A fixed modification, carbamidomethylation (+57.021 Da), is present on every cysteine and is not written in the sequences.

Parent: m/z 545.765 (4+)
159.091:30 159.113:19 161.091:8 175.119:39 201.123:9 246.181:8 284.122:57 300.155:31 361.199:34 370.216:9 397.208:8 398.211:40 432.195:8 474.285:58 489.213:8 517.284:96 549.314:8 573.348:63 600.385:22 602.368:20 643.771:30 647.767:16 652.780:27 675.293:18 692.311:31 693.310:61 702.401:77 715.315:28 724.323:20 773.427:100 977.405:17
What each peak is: 175.119 y1+ +R; 361.199 y2+ +W; 474.285 y3+ +L; 573.348 y4+ +V; 702.401 y5+ +E; 773.427 y6+ +A; 692.311 b8+; 489.213 b11++ +PMG; 647.767 b14++ +MAD; 675.293 b8-NH3+; 300.155 int. ADI; 159.091 imm(W)
Best hit: ANSGHPGAPMGMADIAEVLWR
Probability: 90%
Modifications: none
Calculated mass: 2179.0303 Da
Backbone bonds with an ion: 9 of 20
Protein: Transketolase (tktA, Q88D62)
Position in protein: 22-42
Taxon: Pseudomonas putida
Neutral mass: 2179.031 Da

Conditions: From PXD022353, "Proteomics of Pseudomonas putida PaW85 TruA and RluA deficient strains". Species of origin: Pseudomonas putida KT2440. Sample details: strain: PaW85 (KT2440 isogenic); material: whole cells; genotype: truA deletion; medium: M9 glucose + casamino acids; time: mid-log phase. Enzymatic digestion was performed using trypsin. The mass spectrometer used for acquisition was LTQ Orbitrap XL.